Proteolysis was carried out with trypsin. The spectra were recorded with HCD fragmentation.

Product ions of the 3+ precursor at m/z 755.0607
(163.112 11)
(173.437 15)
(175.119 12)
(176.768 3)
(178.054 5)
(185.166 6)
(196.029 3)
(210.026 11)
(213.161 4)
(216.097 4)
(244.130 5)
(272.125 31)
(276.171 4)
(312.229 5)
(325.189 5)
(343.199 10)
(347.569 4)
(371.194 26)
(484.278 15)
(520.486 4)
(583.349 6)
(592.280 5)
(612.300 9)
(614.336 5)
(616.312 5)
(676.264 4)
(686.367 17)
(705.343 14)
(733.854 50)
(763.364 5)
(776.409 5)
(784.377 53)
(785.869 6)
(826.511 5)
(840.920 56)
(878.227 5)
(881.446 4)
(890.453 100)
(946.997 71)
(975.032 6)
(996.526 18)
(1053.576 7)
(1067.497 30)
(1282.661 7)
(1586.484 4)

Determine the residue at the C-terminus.
Arginine (R)

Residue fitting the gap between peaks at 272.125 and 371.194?
The observed gap, 99.069, agrees with the residue mass of valine (V), 99.068.

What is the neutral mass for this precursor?
2262.160 Da, which is the difference m/z − 1.00728 multiplied by 3.

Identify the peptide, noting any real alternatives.
GDVVIVLTGWRPGSGFTNTMR - 0.99

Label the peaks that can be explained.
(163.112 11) n/a
(173.437 15) n/a
(175.119 12) y1
(176.768 3) n/a
(178.054 5) n/a
(185.166 6) internal VI-CO
(196.029 3) n/a
(210.026 11) n/a
(213.161 4) internal VI
(216.097 4) internal TN
(244.130 5) a3
(272.125 31) b3
(276.171 4) n/a
(312.229 5) internal VVI
(325.189 5) n/a
(343.199 10) a4
(347.569 4) n/a
(371.194 26) b4
(484.278 15) b5
(520.486 4) n/a
(583.349 6) b6
(592.280 5) n/a
(612.300 9) y11(2+)
(614.336 5) n/a
(616.312 5) n/a
(676.264 4) n/a
(686.367 17) n/a
(705.343 14) y12(2+)
(733.854 50) y13(2+)
(763.364 5) n/a
(776.409 5) n/a
(784.377 53) y14(2+)
(785.869 6) n/a
(826.511 5) n/a
(840.920 56) y15(2+)
(878.227 5) n/a
(881.446 4) y16-H2O(2+)
(890.453 100) y16(2+)
(946.997 71) y17(2+)
(975.032 6) n/a
(996.526 18) y18(2+)
(1053.576 7) n/a
(1067.497 30) y10
(1282.661 7) n/a
(1586.484 4) n/a